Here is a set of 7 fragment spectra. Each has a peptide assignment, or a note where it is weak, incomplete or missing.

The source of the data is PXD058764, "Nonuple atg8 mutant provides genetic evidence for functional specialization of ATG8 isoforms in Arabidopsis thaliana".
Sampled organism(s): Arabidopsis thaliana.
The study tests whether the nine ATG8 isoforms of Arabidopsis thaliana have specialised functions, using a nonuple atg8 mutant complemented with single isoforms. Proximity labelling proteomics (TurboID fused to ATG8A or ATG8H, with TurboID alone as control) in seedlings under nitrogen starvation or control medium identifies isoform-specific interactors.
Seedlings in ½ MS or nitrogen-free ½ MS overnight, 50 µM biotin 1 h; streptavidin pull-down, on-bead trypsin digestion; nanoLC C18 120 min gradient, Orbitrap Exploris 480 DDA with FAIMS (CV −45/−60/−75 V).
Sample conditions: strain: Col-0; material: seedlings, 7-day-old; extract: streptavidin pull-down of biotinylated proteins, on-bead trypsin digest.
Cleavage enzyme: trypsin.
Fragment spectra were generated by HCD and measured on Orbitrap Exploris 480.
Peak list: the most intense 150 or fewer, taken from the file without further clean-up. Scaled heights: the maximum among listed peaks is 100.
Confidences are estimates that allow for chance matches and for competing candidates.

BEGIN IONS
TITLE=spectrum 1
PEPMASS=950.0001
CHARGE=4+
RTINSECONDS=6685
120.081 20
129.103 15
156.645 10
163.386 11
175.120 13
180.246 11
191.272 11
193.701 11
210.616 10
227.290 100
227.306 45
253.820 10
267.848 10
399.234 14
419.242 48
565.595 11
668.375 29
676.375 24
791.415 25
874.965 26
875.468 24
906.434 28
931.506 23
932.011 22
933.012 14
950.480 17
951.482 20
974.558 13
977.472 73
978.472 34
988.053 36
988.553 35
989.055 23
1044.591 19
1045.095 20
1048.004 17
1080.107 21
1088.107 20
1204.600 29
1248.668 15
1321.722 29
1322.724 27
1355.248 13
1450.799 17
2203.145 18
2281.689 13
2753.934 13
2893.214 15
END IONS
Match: RIEPTAPESQVLKPSDIILSFDGVNIAN[+0.9840]DGTVPFR
Assignment confidence: very likely, 90%
Formula: C169H270N44O55; Backbone bonds with an ion: 15 of 34; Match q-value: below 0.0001
Peak identities:
immonium F: 120.081
y(1): 175.120
b(3): 399.234
y(3): 419.242
b(6): 668.375
y(6): 676.375
y(7): 791.415
b(16)²⁺: 874.965
b(16)²⁺ iso1: 875.468
y(8): 906.434
b(17)²⁺: 931.506
b(17)²⁺ iso1: 932.011
y(9): 977.472
y(9) iso1: 978.472
b(18)²⁺: 988.053
b(18)²⁺ iso1: 988.553
b(18)²⁺ iso2: 989.055
b(19)²⁺: 1044.591
b(19)²⁺ iso1: 1045.095
b(20)²⁺: 1088.107
y(11): 1204.600
b(12): 1321.722
b(12) iso1: 1322.724

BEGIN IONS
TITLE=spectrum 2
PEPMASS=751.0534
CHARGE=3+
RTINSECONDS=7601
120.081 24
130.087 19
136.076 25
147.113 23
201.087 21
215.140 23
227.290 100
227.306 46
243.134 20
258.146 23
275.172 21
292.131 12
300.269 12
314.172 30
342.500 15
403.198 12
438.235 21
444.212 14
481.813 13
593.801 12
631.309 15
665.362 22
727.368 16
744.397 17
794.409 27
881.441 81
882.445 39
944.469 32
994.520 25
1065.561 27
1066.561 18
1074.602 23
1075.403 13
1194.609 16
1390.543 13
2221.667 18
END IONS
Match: SSNTQLLAELEALSENLYQK
Assignment confidence: near certain, 99%
Formula: C97H159N25O36; Backbone bonds with an ion: 12 of 19; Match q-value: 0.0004
Peak identities:
y(1)-NH3: 130.087
immonium Y: 136.076
y(1): 147.113
internal AE: 201.087
internal EL-CO: 215.140
internal EL: 243.134
y(2)-NH3: 258.146
y(2): 275.172
internal YQ: 292.131
internal LAE: 314.172
y(3): 438.235
internal LSEN: 444.212
b(6): 631.309
y(5): 665.362
b(7)-NH3: 727.368
b(7): 744.397
y(6): 794.409
y(7): 881.441
y(7) iso1: 882.445
b(9): 944.469
y(8): 994.520
y(9): 1065.561
y(9) iso1: 1066.561
y(10): 1194.609

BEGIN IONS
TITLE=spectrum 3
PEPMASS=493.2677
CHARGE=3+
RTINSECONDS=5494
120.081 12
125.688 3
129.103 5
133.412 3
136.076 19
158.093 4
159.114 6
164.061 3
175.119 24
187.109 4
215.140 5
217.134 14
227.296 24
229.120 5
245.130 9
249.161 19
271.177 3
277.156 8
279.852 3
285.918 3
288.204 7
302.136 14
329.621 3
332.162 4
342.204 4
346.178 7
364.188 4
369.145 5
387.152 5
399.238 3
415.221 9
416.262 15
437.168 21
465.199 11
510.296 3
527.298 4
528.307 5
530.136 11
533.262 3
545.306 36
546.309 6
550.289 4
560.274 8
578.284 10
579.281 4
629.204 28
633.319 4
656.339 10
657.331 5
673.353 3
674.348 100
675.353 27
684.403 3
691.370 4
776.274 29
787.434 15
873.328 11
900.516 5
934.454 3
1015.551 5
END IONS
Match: IYSVDLIEEQIR
Assignment confidence: near certain, 99%
Formula: C66H108N16O22; Backbone bonds with an ion: 10 of 11; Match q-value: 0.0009
Peak identities:
immonium Y: 136.076
y(1)-NH3: 158.093
internal SV-CO: 159.114
y(1): 175.119
internal SV: 187.109
internal DL: 229.120
a(2): 249.161
y(2)-NH3: 271.177
b(2): 277.156
y(2): 288.204
internal SVD: 302.136
internal DLI: 342.204
b(3)-H2O: 346.178
b(3): 364.188
internal EEQ: 387.152
y(3)-NH3: 399.238
internal SVDL: 415.221
y(3): 416.262
internal YSVD: 465.199
y(4)-H2O: 527.298
y(4): 545.306
y(4) iso1: 546.309
a(5): 550.289
b(5)-H2O: 560.274
b(5): 578.284
y(5)-H2O: 656.339
b(6)-H2O: 673.353
y(5): 674.348
y(5) iso1: 675.353
b(6): 691.370
y(6): 787.434
y(7): 900.516
y(8): 1015.551

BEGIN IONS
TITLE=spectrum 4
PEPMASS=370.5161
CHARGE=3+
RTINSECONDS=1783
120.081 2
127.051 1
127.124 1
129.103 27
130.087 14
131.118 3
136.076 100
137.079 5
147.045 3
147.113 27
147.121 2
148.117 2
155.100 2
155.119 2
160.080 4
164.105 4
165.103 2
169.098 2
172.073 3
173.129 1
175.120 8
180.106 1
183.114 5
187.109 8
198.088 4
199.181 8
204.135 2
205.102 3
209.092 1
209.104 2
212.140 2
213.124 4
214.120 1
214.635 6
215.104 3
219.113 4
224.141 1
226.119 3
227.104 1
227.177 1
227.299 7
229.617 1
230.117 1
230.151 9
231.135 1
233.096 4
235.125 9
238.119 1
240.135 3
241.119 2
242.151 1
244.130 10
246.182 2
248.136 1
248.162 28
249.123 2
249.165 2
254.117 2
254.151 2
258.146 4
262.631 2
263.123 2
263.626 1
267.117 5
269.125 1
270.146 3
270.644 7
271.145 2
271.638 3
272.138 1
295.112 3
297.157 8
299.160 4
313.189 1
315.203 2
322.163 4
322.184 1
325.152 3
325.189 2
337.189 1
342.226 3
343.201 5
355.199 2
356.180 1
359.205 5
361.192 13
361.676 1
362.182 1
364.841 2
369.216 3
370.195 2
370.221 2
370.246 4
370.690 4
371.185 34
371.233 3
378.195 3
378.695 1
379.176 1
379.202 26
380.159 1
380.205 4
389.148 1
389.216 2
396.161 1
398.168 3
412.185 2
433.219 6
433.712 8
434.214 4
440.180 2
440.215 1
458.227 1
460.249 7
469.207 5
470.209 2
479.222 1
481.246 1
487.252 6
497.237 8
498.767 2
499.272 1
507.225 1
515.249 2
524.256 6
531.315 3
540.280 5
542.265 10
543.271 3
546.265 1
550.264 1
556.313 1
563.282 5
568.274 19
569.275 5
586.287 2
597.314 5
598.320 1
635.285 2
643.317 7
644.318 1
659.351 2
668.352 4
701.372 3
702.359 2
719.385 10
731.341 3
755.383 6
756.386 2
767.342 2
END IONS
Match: KDVD[-18.0106]GAYMTK
Assignment confidence: likely, 70%
Also possible: KDVDGAYMT[-18.0106]K, long shot, 10%
Localization is not certain.
Peak identities (top candidate):
y(1)-H2O: 129.103
y(1)-NH3: 130.087
immonium Y: 136.076
immonium Y iso1: 137.079
y(1): 147.113
y(1) iso1: 148.117
internal DV-CO: 187.109
internal MT-CO: 205.102
internal DV: 215.104
b(2)-H2O: 226.119
b(2)-NH3: 227.104
y(2)-H2O: 230.151
y(2)-NH3: 231.135
internal MT: 233.096
b(2): 244.130
y(2): 248.162
b(5)²⁺: 249.123
y(2) iso1: 249.165
internal VD[-18.0106]G: 254.117
y(4)-H2O²⁺: 262.631
y(4)-NH3²⁺: 263.123
y(4)-NH3²⁺ iso1: 263.626
internal YM-CO: 267.117
y(4)²⁺: 271.638
y(4)²⁺ iso1: 272.138
internal YM: 295.112
a(3): 315.203
internal VD[-18.0106]GA: 325.152
b(3)-H2O: 325.189
b(3): 343.201
y(3)-H2O: 361.192
prec-NH3³⁺: 364.841
y(3): 379.202
y(3) iso1: 380.205
internal D[-18.0106]GAY: 389.148
internal YMT: 396.161
y(8)²⁺: 433.712
y(8)²⁺ iso1: 434.214
b(4): 440.215
b(5)-H2O: 479.222
b(5): 497.237
y(4)-H2O: 524.256
a(6): 540.280
y(4): 542.265
y(4) iso1: 543.271
b(6)-H2O: 550.264
b(6): 568.274
b(6) iso1: 569.275
b(7): 731.341
y(7): 767.342

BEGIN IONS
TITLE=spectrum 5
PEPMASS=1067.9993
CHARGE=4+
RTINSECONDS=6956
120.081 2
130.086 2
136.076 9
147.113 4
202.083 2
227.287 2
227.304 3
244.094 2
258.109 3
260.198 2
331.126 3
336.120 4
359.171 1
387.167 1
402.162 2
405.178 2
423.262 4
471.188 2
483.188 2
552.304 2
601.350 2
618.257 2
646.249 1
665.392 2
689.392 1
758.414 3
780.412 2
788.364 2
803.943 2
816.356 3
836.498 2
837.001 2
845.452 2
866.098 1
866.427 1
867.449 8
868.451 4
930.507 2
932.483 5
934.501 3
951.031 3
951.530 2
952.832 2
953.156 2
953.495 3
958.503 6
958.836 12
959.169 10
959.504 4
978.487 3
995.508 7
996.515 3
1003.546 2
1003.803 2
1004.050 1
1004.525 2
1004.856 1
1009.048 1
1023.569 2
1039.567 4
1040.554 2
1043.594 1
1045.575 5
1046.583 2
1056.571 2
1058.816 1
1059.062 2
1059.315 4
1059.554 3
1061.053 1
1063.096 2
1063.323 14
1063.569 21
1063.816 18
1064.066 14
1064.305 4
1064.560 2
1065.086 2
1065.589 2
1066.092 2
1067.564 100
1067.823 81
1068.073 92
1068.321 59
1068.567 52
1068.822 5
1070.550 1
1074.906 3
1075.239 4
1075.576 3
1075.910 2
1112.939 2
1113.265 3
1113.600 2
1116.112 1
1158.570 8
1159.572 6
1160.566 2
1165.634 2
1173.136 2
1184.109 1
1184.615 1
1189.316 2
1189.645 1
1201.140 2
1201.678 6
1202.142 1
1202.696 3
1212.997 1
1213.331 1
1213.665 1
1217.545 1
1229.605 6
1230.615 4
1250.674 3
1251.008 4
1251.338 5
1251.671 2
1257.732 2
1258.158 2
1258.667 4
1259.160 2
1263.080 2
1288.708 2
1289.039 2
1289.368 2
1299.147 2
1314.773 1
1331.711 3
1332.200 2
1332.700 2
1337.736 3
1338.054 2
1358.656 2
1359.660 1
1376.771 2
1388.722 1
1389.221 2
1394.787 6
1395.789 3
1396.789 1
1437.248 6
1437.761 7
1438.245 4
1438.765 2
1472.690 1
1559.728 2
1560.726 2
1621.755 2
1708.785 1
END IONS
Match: YGDYFGITVAGYPEAHPDVIGEN[+0.9840]GLASNEAYQSDLEYLK with an M+2 precursor
Assignment confidence: very likely, 85%
Formula: C193H276N44O66; Backbone bonds with an ion: 16 of 38
Peak identities:
immonium F: 120.081
y(1)-NH3: 130.086
immonium Y: 136.076
y(1): 147.113
y(2): 260.198
internal SNE: 331.126
b(3): 336.120
internal ASNE: 402.162
y(3): 423.262
internal GDYF: 483.188
y(4): 552.304
a(5): 618.257
b(5): 646.249
y(5): 665.392
y(6): 780.412
a(7): 788.364
b(7): 816.356
y(7): 867.449
y(7) iso1: 868.451
y(8)-NH3: 978.487
y(8): 995.508
y(8) iso1: 996.515
y(9): 1158.570
y(9) iso1: 1159.572
y(9) iso2: 1160.566
y(10): 1229.605
y(10) iso1: 1230.615
y(11): 1358.656
y(11) iso1: 1359.660
y(12): 1472.690
y(13): 1559.728
y(13) iso1: 1560.726

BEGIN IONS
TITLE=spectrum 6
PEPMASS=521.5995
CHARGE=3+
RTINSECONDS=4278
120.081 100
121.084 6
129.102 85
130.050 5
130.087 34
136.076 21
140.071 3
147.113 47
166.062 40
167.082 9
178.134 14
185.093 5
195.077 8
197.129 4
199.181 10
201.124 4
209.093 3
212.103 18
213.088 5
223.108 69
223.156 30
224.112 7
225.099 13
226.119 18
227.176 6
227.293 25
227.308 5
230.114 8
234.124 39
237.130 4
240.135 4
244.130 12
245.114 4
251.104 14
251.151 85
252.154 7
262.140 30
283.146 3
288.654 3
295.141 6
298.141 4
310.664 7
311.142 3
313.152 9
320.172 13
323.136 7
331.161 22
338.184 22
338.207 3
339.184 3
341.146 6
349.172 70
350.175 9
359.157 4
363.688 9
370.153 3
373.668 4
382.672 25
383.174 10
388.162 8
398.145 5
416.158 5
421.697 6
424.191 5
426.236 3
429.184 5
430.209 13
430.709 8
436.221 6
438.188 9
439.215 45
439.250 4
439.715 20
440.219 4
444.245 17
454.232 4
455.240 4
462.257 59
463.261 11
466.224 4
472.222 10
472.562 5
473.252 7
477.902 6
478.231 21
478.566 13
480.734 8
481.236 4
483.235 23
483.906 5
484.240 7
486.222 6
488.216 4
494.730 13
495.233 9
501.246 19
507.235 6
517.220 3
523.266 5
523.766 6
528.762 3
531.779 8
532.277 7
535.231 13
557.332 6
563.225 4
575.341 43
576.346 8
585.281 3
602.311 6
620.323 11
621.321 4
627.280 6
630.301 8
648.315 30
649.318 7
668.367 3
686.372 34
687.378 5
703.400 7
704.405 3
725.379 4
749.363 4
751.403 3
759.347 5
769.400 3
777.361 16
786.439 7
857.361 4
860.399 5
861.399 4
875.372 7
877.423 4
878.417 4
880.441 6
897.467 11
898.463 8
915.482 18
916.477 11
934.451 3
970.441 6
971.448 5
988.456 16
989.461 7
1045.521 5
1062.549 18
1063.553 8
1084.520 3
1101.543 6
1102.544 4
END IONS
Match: LHSYFET[-18.0106]QLLSDK
Assignment confidence: very likely, 90%
Formula: C72H107N17O22; Backbone bonds with an ion: 12 of 12; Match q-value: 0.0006
Peak identities:
immonium F: 120.081
immonium F iso1: 121.084
y(1)-H2O: 129.102
y(1)-NH3: 130.087
immonium Y: 136.076
y(1): 147.113
internal ET[-18.0106]-CO: 185.093
internal ET[-18.0106]-H2O: 195.077
internal LL-CO: 199.181
internal LS: 201.124
internal T[-18.0106]Q: 212.103
internal ET[-18.0106]: 213.088
internal SY-CO: 223.108
a(2): 223.156
internal SY-CO iso1: 224.112
internal HS: 225.099
internal LL: 227.176
y(2)-H2O: 244.130
y(2)-NH3: 245.114
internal SY: 251.104
b(2): 251.151
b(2) iso1: 252.154
y(2): 262.140
internal YF-CO: 283.146
internal YF: 311.142
b(3)-H2O: 320.172
internal ET[-18.0106]Q-H2O: 323.136
y(3)-H2O: 331.161
b(3): 338.184
b(3) iso1: 339.184
internal ET[-18.0106]Q: 341.146
y(3): 349.172
y(3) iso1: 350.175
internal HSY-H2O: 370.153
internal HSY: 388.162
b(7)-H2O²⁺: 421.697
y(4)-H2O: 444.245
internal ET[-18.0106]QL: 454.232
y(4): 462.257
y(4) iso1: 463.261
a(4): 473.252
b(4)-H2O: 483.235
y(12)³⁺: 483.906
y(12)³⁺ iso1: 484.240
b(8)-NH3²⁺: 486.222
internal FET[-18.0106]Q: 488.216
b(8)²⁺: 494.730
b(8)²⁺ iso1: 495.233
b(4): 501.246
y(9)-NH3²⁺: 523.266
y(9)-NH3²⁺ iso1: 523.766
y(9)²⁺: 531.779
y(9)²⁺ iso1: 532.277
internal HSYF: 535.231
y(5)-H2O: 557.332
y(5): 575.341
y(5) iso1: 576.346
a(5): 620.323
a(5) iso1: 621.321
b(5)-H2O: 630.301
b(5): 648.315
b(5) iso1: 649.318
y(6)-NH3: 686.372
y(6)-NH3 iso1: 687.378
y(6): 703.400
y(6) iso1: 704.405
a(6): 749.363
b(6)-H2O: 759.347
b(6): 777.361
y(7): 786.439
b(7): 860.399
b(7) iso1: 861.399
y(8)-H2O: 897.467
y(8)-H2O iso1: 898.463
y(8): 915.482
y(8) iso1: 916.477
b(8)-H2O: 970.441
b(8)-H2O iso1: 971.448
b(8): 988.456
b(8) iso1: 989.461
y(9)-NH3: 1045.521
y(9): 1062.549
y(9) iso1: 1063.553
b(9)-NH3: 1084.520
b(9): 1101.543
b(9) iso1: 1102.544

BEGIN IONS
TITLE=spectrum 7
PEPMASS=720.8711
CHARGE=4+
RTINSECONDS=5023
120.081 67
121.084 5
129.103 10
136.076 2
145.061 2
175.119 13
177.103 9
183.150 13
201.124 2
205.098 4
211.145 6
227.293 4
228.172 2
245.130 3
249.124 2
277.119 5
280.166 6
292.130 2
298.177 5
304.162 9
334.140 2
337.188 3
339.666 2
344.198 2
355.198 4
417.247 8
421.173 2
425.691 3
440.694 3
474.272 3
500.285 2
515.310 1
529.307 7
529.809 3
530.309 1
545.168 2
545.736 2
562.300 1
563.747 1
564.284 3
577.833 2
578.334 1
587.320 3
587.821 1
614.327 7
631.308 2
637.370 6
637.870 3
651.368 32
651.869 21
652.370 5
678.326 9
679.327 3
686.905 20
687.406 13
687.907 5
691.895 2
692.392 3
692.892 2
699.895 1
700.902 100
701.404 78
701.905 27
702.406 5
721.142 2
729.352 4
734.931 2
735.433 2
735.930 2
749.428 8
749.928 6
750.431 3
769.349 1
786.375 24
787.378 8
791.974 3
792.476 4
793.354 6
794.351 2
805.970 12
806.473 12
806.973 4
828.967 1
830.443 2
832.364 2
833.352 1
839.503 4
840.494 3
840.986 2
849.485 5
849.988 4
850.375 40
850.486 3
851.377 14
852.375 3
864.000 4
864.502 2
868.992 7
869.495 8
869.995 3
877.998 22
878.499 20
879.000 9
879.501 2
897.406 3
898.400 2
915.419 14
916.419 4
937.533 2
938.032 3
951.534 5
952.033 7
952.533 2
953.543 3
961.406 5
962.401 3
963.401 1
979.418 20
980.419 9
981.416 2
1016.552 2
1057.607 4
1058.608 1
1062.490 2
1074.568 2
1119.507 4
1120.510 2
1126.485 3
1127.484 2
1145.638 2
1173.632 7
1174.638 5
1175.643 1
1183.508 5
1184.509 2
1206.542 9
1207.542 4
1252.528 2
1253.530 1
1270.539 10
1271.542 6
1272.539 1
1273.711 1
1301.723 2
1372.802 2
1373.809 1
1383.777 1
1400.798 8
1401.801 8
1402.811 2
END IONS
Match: KVGYNPDK[+42.0470]IPFVPISGFEGDNM[+15.9949]IER
Assignment confidence: likely, 80%
Peak identities:
immonium F: 120.081
immonium F iso1: 121.084
immonium Y: 136.076
internal SG: 145.061
y(1): 175.119
internal GF-CO: 177.103
internal IS: 201.124
internal GF: 205.098
b(2)-NH3: 211.145
b(2): 228.172
internal PF: 245.130
internal FE-CO: 249.124
internal FE: 277.119
internal PIS-H2O: 280.166
internal SGF: 292.130
internal PIS: 298.177
y(2): 304.162
internal GFE: 334.140
y(5)²⁺: 339.666
internal PFV: 344.198
internal PISG: 355.198
y(3): 417.247
internal SGFE: 421.173
y(7)²⁺: 425.691
y(4)-CH4SO: 500.285
b(9)²⁺: 529.307
b(9)²⁺ iso1: 529.809
b(9)²⁺ iso2: 530.309
b(5): 562.300
y(9)²⁺: 563.747
y(4): 564.284
b(10)²⁺: 577.833
b(10)²⁺ iso1: 578.334
y(5)-CH4SO: 614.327
internal PISGFE: 631.308
b(11)²⁺: 651.368
b(11)²⁺ iso1: 651.869
b(11)²⁺ iso2: 652.370
y(5): 678.326
y(5) iso1: 679.327
b(12)-H2O²⁺: 691.895
b(12)-NH3²⁺: 692.392
b(12)-NH3²⁺ iso1: 692.892
b(12)²⁺: 700.902
b(12)²⁺ iso1: 701.404
b(12)²⁺ iso2: 701.905
b(12)²⁺ iso3: 702.406
y(6)-CH4SO: 729.352
b(13)²⁺: 749.428
b(13)²⁺ iso1: 749.928
b(13)²⁺ iso2: 750.431
y(7)-CH4SO: 786.375
y(7)-CH4SO iso1: 787.378
y(6): 793.354
y(6) iso1: 794.351
b(14)²⁺: 805.970
b(14)²⁺ iso1: 806.473
b(14)²⁺ iso2: 806.973
y(7)-H2O: 832.364
y(7)-NH3: 833.352
b(15)²⁺: 849.485
b(15)²⁺ iso1: 849.988
y(7): 850.375
b(15)²⁺ iso2: 850.486
y(7) iso1: 851.377
y(7) iso2: 852.375
b(16)-H2O²⁺: 868.992
b(16)-H2O²⁺ iso1: 869.495
b(16)-H2O²⁺ iso2: 869.995
b(16)²⁺: 877.998
b(16)²⁺ iso1: 878.499
b(16)²⁺ iso2: 879.000
b(16)²⁺ iso3: 879.501
y(8)-CH4SO: 915.419
y(8)-CH4SO iso1: 916.419
b(17)²⁺: 951.534
b(17)²⁺ iso1: 952.033
b(17)²⁺ iso2: 952.533
y(8)-H2O: 961.406
y(8)-H2O iso1: 962.401
y(8)-H2O iso2: 963.401
y(8): 979.418
y(8) iso1: 980.419
y(8) iso2: 981.416
b(9): 1057.607
b(9) iso1: 1058.608
y(9)-CH4SO: 1062.490
y(10)-CH4SO: 1119.507
y(10)-CH4SO iso1: 1120.510
y(9): 1126.485
y(9) iso1: 1127.484
y(10): 1183.508
y(10) iso1: 1184.509
y(11)-CH4SO: 1206.542
y(11)-CH4SO iso1: 1207.542
y(11)-H2O: 1252.528
y(11)-H2O iso1: 1253.530
y(11): 1270.539
y(11) iso1: 1271.542
y(11) iso2: 1272.539
b(11): 1301.723
a(12): 1372.802
a(12) iso1: 1373.809
b(12)-NH3: 1383.777
b(12): 1400.798
b(12) iso1: 1401.801
b(12) iso2: 1402.811